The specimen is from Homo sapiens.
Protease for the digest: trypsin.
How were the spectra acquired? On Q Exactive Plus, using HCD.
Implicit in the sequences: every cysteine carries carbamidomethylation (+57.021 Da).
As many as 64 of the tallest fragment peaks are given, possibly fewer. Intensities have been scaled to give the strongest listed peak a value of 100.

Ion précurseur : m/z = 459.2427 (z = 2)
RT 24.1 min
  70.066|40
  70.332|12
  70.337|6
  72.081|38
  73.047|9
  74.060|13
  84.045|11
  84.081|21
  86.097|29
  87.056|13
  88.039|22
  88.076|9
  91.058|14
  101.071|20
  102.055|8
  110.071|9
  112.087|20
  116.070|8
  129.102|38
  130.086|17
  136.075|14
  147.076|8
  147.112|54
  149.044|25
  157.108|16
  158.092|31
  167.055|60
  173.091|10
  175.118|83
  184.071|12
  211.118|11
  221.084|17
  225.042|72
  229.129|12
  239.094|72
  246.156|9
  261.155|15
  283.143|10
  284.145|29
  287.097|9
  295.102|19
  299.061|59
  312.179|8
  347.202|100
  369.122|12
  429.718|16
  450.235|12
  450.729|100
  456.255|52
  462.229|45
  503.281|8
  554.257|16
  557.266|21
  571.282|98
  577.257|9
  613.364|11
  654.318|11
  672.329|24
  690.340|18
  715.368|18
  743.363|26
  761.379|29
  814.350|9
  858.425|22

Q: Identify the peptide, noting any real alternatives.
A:
#1 RALDDTAR: 99%

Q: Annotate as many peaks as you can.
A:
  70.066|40 n/a
  70.332|12 n/a
  70.337|6 n/a
  72.081|38 n/a
  73.047|9 n/a
  74.060|13 imm(T)
  84.045|11 n/a
  84.081|21 n/a
  86.097|29 imm(L/I)
  87.056|13 n/a
  88.039|22 imm(D)
  88.076|9 n/a
  91.058|14 n/a
  101.071|20 n/a
  102.055|8 n/a
  110.071|9 n/a
  112.087|20 imm(R-NH3)
  116.070|8 n/a
  129.102|38 n/a
  130.086|17 n/a
  136.075|14 n/a
  147.076|8 n/a
  147.112|54 n/a
  149.044|25 n/a
  157.108|16 y1-H2O
  158.092|31 y1-NH3
  167.055|60 n/a
  173.091|10 int(TA)
  175.118|83 y1
  184.071|12 n/a
  211.118|11 b2-NH3
  221.084|17 n/a
  225.042|72 n/a
  229.129|12 y2-NH3
  239.094|72 n/a
  246.156|9 y2
  261.155|15 n/a
  283.143|10 n/a
  284.145|29 n/a
  287.097|9 n/a
  295.102|19 n/a
  299.061|59 n/a
  312.179|8 n/a
  347.202|100 y3
  369.122|12 n/a
  429.718|16 n/a
  450.235|12 prec-H2O^2
  450.729|100 prec-NH3^2
  456.255|52 b4
  462.229|45 y4
  503.281|8 n/a
  554.257|16 b5-NH3
  557.266|21 n/a
  571.282|98 b5
  577.257|9 y5
  613.364|11 n/a
  654.318|11 b6-H2O
  672.329|24 b6
  690.340|18 y6
  715.368|18 a7
  743.363|26 b7
  761.379|29 y7
  814.350|9 n/a
  858.425|22 n/a